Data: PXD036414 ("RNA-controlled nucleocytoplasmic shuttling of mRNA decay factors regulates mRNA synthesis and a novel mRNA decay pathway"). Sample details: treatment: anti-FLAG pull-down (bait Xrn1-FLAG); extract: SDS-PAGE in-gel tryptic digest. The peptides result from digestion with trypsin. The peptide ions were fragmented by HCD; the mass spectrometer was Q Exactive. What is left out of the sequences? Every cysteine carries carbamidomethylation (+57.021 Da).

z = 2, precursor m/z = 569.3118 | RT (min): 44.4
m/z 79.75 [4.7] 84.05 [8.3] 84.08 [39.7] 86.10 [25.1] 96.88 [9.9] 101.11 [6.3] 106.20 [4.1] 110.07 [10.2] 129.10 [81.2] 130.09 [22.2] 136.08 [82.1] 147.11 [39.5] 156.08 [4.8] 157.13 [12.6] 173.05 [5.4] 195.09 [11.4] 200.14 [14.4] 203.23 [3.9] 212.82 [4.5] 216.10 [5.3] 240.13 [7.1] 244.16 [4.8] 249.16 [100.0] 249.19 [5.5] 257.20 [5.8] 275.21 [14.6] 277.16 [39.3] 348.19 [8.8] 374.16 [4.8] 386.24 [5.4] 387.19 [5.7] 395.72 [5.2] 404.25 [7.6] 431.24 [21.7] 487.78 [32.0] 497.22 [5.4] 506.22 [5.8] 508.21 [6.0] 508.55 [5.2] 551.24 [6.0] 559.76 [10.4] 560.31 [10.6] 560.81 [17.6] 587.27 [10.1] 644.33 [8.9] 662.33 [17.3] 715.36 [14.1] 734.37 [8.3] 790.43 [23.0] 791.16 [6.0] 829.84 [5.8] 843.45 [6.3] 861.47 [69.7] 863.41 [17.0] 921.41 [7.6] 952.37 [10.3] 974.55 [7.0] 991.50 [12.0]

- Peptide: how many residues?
  Its length is 9 residues.

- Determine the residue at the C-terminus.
  The residue is lysine (K).

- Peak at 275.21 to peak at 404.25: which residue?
  Between the peaks lies a gap of 129.04, matching glutamate (E), for which the residue mass is 129.04.

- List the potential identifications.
  YLAKEEEKK
Certainty: 99%

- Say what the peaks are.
  249.16 -> a(2), 136.08 -> immonium Y, 129.10 -> y(1)-H2O, 861.47 -> y(7), 84.08 -> immonium K-NH3, 147.11 -> y(1), 277.16 -> b(2), 487.78 -> y(8)++, 86.10 -> immonium L/I, 790.43 -> y(6), 130.09 -> y(1)-NH3, 431.24 -> y(7)++, 560.81 -> precursor-NH3++, 662.33 -> y(5), 863.41 -> b(7), 275.21 -> y(2), 200.14 -> internal AK, 991.50 -> b(8), 560.31 -> precursor-H2O++, 644.33 -> y(5)-H2O, 348.19 -> b(3), 84.05 -> immonium E-H2O, 734.37 -> b(6), 404.25 -> y(3), 974.55 -> y(8), 101.11 -> immonium K, 843.45 -> y(7)-H2O, 257.20 -> y(2)-H2O, 387.19 -> internal KEE, 386.24 -> y(3)-H2O, 395.72 -> y(6)++

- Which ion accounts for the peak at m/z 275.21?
  The ion observed at m/z 275.21 is y(2). It represents the last 2 residues (KK), charge 1+.

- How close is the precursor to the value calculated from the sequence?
  The calculated value is m/z 569.3111, and the resulting error is +1.1 ppm.

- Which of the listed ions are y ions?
  y1, y2, y3, y5, y6, y7 and y8.

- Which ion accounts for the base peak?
  m/z 249.16 is assigned as a(2), that is, the first 2 residues (YL), charge 1+, minus CO.